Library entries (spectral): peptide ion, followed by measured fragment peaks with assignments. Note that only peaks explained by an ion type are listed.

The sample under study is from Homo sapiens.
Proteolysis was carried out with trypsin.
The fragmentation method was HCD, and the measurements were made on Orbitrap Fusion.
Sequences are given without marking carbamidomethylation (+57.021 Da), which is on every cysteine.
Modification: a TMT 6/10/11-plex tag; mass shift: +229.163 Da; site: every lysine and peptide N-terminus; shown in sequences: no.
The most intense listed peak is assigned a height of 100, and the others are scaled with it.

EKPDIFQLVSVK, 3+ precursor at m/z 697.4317
120.081 [6] "immonium F"
230.169 [30] "cleaved tag"
276.134 [4] "internal-FQ"
331.216 [2] "a1"
358.738 [6] "b2^2+"
359.213 [4] "b1"
376.275 [26] "y1"
389.217 [3] "internal-IFQ"
464.777 [100] "b4^2+"
475.343 [16] "y2"
521.320 [16] "b5^2+"
562.374 [52] "y3"
594.853 [26] "b6^2+"
658.882 [54] "b7^2+"
661.442 [30] "y4"
691.755 [4] "prec-NH3^3+"
715.425 [10] "b8^2+"
715.927 [11] "b8^2+ isotope"
764.959 [4] "b9^2+"
799.464 [2] "b10-H2O^2+"
799.968 [3] "b10-NH3^2+"
885.560 [4] "y6-NH3"
902.585 [6] "y6"
928.546 [11] "b4"
1041.634 [4] "b5"
1049.650 [5] "y7"
1188.703 [5] "b6"
1316.752 [3] "b7"
1317.754 [4] "b7 isotope"
1374.813 [3] "y10"
Conf.: high, 99%